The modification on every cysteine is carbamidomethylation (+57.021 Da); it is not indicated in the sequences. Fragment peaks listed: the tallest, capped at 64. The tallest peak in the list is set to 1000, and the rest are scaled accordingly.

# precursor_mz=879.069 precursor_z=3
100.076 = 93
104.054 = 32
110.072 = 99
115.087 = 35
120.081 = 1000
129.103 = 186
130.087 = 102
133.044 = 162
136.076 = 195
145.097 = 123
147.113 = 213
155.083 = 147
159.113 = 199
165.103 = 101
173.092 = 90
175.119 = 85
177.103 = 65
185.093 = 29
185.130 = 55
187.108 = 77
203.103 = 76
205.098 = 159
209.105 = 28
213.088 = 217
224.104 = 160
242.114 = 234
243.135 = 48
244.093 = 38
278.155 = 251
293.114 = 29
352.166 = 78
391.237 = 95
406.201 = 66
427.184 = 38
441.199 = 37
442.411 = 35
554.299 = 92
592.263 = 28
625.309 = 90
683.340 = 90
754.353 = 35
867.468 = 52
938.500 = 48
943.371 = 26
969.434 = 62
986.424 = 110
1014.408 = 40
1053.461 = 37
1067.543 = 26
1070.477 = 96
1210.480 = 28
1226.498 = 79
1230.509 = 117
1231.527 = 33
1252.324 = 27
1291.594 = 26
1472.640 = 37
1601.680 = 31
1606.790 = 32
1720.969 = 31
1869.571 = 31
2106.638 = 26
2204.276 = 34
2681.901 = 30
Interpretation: ATSVGDEGGFAPDIDNEAALEYIMK and a sodium ion in place of a proton (+21.982 Da), position not fixed by the fragments
Confidence: 90%
Protein: Enolase (eno, A0AA87NK67); Observed mass: 2634.185 Da
Peaks accounted for: {"Imm-F": 120.081, "y2": 278.155, "b3-H2O": 242.114, "internal PD": 213.088, "y1": 147.113, "internal SV-CO": 159.113, "Imm-Y": 136.076, "y1-H2O": 129.103, "internal GF": 205.098, "b2-H2O": 155.083, "a2": 145.097, "a11": 986.424, "y1-NH3": 130.087, "y3": 391.237, "y4": 554.299, "y5": 683.340, "b2": 173.092, "b13": 1226.498, "internal SV": 187.108, "internal GF-CO": 177.103, "internal AL": 185.130, "y7": 867.468, "internal LE": 243.135, "y8": 938.500, "b11": 1014.408, "internal NE": 244.093, "internal PDID": 441.199, "y13-NH3++": 754.353, "Imm-M": 104.054, "internal PD-CO": 185.093, "internal EY": 293.114, "y9": 1067.543, "b10": 943.371}

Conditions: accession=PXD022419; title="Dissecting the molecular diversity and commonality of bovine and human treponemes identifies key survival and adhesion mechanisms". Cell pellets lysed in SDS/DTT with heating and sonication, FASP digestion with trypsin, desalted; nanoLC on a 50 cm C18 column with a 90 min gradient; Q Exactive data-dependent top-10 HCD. The sample: organism: Treponema sp. T19; material: cell pellet. The proteins were cleaved with trypsin. Recorded on Q Exactive.